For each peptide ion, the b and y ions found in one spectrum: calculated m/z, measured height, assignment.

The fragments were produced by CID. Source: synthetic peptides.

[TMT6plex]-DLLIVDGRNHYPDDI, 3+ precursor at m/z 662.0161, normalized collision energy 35
345.197	1	b1
458.281	2	b2
459.209	24	y4
543.752	19	y9 2+
556.337	3	b8 2+
571.365	5	b3
601.265	3	y10 2+
613.359	12	b9 2+
622.272	12	y5
650.799	2	y11 2+
681.888	50	b10 2+
684.449	5	b4
763.420	100	b11 2+
783.518	2	b5
869.460	4	b13 2+
898.545	19	b6
926.973	2	b14 2+
955.566	1	b7

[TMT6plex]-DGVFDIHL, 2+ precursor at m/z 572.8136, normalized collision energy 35
269.161	20	y2
345.197	2	b1
382.245	37	y3
497.272	1	y4
501.287	4	b3
507.266	86	b7 2+
648.355	2	b4
763.382	100	b5
800.430	2	y7
876.466	68	b6

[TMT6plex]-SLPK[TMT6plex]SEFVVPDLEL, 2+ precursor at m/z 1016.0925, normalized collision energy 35
430.286	3	b2
586.308	18	y5
624.374	22	b7 2+
673.908	61	b8 2+
685.377	5	y6
723.442	100	b9 2+
771.968	2	b10 2+
829.482	71	b11 2+
884.597	3	b4
886.024	18	b12 2+
950.545	42	b13 2+
971.629	3	b5
1100.672	5	b6
1247.740	6	b7
1346.808	21	b8
1445.877	65	b9
1601.899	5	y12